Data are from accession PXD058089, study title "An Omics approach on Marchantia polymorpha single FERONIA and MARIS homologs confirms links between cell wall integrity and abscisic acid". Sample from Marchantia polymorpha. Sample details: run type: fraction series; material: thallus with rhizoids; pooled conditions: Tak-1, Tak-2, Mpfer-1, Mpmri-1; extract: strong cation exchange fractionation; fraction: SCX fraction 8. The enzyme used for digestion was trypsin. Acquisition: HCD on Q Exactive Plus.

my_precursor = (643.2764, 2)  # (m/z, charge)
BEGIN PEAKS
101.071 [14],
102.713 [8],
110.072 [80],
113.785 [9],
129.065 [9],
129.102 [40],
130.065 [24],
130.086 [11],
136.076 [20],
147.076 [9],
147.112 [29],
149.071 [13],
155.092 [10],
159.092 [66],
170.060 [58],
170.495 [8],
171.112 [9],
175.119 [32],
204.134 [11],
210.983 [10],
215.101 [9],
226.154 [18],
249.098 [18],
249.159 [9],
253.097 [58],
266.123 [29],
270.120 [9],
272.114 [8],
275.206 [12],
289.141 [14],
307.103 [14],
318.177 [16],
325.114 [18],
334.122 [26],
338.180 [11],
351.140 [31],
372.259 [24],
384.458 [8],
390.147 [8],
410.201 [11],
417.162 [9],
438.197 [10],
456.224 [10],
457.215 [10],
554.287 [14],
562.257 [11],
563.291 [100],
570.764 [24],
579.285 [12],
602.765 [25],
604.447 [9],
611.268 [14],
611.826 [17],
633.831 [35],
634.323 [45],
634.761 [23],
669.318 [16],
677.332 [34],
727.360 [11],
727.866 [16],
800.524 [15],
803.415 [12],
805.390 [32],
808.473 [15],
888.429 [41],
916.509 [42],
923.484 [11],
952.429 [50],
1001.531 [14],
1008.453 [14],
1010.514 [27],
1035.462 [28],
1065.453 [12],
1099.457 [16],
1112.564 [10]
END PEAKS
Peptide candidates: {"WM(ox)M(ox)QNPQYR": "confident"}
Modifications: oxidation on M2 and oxidation on M3
Formula: C55H80N16O16S2
Calculated mass: 1284.5380 Da
Error: +0.2 ppm
Backbone bonds with an ion: 7 of 8
Precursor neutral mass: 1284.538 Da
Matched peaks: 101.071 [imm(Q)]; 136.076 [imm(Y)]; 159.092 [imm(W)]; 175.119 [y1]; 270.120 [b2-CH4SO]; 334.122 [b2]; 338.180 [y2]; 563.291 [y4]; 634.761 [prec-NH3++]; 677.332 [y5]; 805.390 [y6]; 888.429 [y7-CH4SO]; 952.429 [y7]; 1035.462 [y8-CH4SO]; 1099.457 [y8]